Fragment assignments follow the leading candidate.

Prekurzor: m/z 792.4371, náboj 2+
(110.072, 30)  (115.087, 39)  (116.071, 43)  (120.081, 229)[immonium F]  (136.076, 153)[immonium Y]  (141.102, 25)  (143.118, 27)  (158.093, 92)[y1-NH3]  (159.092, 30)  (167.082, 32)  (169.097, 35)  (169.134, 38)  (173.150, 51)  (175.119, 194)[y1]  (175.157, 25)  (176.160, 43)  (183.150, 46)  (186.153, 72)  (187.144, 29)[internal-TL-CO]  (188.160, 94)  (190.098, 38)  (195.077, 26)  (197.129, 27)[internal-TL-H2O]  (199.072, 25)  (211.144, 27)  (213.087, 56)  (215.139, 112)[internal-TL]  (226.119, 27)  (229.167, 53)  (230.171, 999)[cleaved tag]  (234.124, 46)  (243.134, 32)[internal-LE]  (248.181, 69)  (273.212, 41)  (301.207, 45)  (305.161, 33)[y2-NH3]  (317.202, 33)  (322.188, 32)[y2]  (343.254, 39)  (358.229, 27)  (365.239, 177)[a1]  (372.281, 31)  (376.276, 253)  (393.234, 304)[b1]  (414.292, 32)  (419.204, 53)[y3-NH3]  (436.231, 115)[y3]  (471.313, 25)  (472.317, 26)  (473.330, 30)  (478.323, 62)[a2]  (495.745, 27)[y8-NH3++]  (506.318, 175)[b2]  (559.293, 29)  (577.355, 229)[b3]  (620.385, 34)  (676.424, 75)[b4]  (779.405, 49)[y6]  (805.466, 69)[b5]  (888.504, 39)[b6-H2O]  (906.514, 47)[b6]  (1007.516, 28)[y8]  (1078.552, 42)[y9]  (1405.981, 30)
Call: [TMT6plex]-YLAVETLENFR - confident, 99%
Modifications: a TMT 6/10/11-plex tag on the N-terminus | Calculated monoisotopic mass: 1582.8558 Da | Error: +2.4 ppm | Intensity explained: 67% | Bonds covered: 9 of 10 | Stretches of unproven order: L7-E8

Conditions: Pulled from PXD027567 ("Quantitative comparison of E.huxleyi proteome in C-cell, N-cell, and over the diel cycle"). Taxon: Emiliania huxleyi. enzyme=trypsin. The measurements used Q Exactive HF as the mass spectrometer and HCD for fragmentation.